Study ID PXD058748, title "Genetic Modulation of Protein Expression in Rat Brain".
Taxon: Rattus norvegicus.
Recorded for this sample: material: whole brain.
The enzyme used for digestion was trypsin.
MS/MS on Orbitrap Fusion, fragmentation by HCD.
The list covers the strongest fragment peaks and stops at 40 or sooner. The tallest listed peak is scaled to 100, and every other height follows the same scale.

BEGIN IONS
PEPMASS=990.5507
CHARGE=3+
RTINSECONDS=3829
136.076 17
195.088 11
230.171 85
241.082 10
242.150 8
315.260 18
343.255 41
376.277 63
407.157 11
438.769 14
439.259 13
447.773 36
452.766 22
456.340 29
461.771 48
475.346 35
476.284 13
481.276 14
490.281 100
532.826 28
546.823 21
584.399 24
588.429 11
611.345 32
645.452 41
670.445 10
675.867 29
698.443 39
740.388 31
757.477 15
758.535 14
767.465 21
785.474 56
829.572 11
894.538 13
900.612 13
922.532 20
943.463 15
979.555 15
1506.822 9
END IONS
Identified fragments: Imm-Y = 136.076, int HG = 195.088, intact tag = 230.171, int LQ = 242.150, a1 = 315.260, b1 = 343.255, y1 = 376.277, int YQD = 407.157, b6-H2O(2+) = 452.766, b2 = 456.340, b6(2+) = 461.771, y2 = 475.346, b7-H2O(2+) = 481.276, b7(2+) = 490.281, b8(2+) = 546.823, b3 = 584.399, y3 = 588.429, b9(2+) = 611.345, y4 = 645.452, a4 = 670.445, b10(2+) = 675.867, b4 = 698.443, b11(2+) = 740.388, a5 = 757.477, y5 = 758.535, b5-H2O = 767.465, b5 = 785.474, y6 = 829.572, a6 = 894.538, y7 = 900.612, b6 = 922.532, b14(2+) = 943.463, b7 = 979.555
What it could be: {"(tmt)-ILQNSHGIEEEYQDLAAALGLVK(tmt)": 0.99}
Modifications: a TMT 6/10/11-plex tag on the N-terminus and a TMT 6/10/11-plex tag on K23; Monoisotopic mass: 2968.6275 Da; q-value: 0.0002; Measured neutral mass: 2968.630 Da